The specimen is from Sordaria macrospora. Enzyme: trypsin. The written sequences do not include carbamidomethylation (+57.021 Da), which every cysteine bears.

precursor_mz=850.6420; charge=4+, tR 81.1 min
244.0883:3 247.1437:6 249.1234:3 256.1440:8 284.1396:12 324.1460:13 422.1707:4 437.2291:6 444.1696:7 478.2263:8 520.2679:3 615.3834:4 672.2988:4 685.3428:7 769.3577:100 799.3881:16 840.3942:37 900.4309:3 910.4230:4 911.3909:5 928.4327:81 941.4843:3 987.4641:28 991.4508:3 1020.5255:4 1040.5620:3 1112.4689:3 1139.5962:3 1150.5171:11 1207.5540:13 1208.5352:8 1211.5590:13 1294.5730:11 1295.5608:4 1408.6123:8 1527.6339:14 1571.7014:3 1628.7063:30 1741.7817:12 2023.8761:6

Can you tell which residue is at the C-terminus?
Arginine, R.

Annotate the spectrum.
478.23 y4+
672.30 y6+ +GH
769.36 y7+ +P
840.39 y8+ +A
987.46 y9+ +F
1150.52 y10+ +Y
1207.55 y11+ +G
1294.57 y12+ +S
1408.61 y13+ +N
1571.70 y14+ +Y
1628.71 y15+ +G
1741.78 y16+ +L
324.15 b2+ +HW
437.23 b3+ +I
685.34 b5+ +TF
799.39 b6+ +N
928.43 b7+ +E
1211.56 b9+ +PW
520.27 b4-H2O+
910.42 b7-H2O+
911.39 b7-NH3+
1527.63 b12-H2O+
900.43 a7+
249.12 int(TF)
256.14 int(PW-CO)
284.14 int(PW)
444.17 int(PWC)

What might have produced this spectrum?
HWITFNEPWCSSILGYNSGYFAPGHTSDR
Assignment confidence: 0.99
Alternatives: none

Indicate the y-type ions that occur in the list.
y4, y6, y7, y8, y9, y10, y11, y12, y13, y14, y15 and y16.

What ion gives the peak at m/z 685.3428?
The peak at m/z 685.3428 belongs to b5+, i.e. the first 5 residues (HWITF), charge 1+.

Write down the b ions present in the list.
b2, b3, b5, b6, b7 and b9.

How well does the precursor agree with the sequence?
Calculated m/z 850.6374 implies an error of +5.5 ppm.